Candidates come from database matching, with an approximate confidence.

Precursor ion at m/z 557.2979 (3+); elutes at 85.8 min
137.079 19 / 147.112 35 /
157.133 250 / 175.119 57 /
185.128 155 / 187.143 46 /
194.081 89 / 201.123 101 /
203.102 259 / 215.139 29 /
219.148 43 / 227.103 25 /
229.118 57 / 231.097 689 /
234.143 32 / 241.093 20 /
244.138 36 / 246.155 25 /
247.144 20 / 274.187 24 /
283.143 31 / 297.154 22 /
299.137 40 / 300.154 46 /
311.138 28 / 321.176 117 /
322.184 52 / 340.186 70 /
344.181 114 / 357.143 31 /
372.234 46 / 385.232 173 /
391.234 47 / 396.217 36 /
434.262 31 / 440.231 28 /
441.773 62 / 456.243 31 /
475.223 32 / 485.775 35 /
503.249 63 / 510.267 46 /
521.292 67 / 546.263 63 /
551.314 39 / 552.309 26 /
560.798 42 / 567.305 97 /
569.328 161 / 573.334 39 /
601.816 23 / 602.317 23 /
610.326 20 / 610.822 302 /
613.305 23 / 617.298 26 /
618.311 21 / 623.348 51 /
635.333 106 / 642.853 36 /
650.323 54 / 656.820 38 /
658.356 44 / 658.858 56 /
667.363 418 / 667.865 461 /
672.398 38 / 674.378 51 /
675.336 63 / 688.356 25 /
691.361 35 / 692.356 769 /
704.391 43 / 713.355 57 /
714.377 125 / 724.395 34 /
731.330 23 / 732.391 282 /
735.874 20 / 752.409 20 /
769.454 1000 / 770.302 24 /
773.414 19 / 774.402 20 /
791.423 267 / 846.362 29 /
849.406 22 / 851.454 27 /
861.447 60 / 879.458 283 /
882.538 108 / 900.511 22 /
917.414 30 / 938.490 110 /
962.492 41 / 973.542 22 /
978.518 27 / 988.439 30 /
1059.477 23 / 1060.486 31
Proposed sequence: KTPEIYFVGNSISSK
Chance of being right: 0.99
Formula: C76H120N18O24
Monoisotopic mass: 1668.8723 Da
Mass error: -0.2 ppm
Matched intensity: 31%
Backbone bonds with an ion: 11 of 14
Order not fixed by the main ion series: K1-E4
Annotated peaks: 147.112 -> y1, 234.143 -> y2, 321.176 -> y3, 434.262 -> y4, 521.292 -> y5, 635.333 -> y6, 692.356 -> y7, 791.423 -> y8, 396.217 -> y8(2+), 938.490 -> y9, 456.243 -> b4, 569.328 -> b5, 732.391 -> b6, 879.458 -> b7, 440.231 -> b7(2+), 978.518 -> b8, 618.311 -> y6-NH3, 773.414 -> y8-H2O, 774.402 -> y8-NH3, 551.314 -> b5-H2O, 714.377 -> b6-H2O, 861.447 -> b7-H2O, 704.391 -> a6, 340.186 -> int(PEI), 503.249 -> int(PEIY)

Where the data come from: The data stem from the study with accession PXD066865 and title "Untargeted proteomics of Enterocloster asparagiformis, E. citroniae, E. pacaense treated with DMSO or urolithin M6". Proteolysis was carried out with trypsin. Source instrument: Orbitrap Fusion.